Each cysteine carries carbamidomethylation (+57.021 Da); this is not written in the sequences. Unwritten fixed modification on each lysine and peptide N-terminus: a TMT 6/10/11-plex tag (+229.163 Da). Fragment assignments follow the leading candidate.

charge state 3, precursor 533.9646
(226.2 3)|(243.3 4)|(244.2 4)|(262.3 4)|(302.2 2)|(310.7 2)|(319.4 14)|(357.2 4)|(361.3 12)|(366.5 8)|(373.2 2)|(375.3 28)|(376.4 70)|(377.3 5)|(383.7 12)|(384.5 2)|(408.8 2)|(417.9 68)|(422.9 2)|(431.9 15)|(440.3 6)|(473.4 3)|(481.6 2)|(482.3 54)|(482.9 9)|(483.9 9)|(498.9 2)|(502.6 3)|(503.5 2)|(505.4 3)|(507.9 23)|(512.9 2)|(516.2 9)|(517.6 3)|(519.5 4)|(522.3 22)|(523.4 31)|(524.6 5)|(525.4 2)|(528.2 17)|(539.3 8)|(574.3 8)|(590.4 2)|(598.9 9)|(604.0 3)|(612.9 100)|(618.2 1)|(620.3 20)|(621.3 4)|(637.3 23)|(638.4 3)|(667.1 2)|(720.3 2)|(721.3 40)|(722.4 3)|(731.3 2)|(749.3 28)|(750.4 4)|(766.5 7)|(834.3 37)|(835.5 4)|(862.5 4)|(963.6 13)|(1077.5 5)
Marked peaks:
376.4	y1
523.4	y2
262.3	y2²⁺
637.3	y3
319.4	y3²⁺
766.5	y4
383.7	y4²⁺
440.3	y5²⁺
574.3	b3
721.3	b4
361.3	b4²⁺
834.3	b5
417.9	b5²⁺
963.6	b6
482.3	b6²⁺
1077.5	b7
539.3	b7²⁺
612.9	b8²⁺
620.3	y3-NH3
862.5	y5-NH3
528.2	precursor-H2O³⁺
377.3	y1 isotope
621.3	y3-NH3 isotope
638.4	y3 isotope
722.4	b4 isotope
835.5	b5 isotope
Proposed sequence: TNEFLENFK
ID confidence: very high, 99%
Modifications: only the fixed ones
Calculated monoisotopic mass: 1598.8710 Da
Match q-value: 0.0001
Organism: Mus musculus

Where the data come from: The sample derives from Mus musculus. Digestion: trypsin. The technique used to fragment the peptides was CID. The fragment scans are low resolution (about ±0.5 m/z).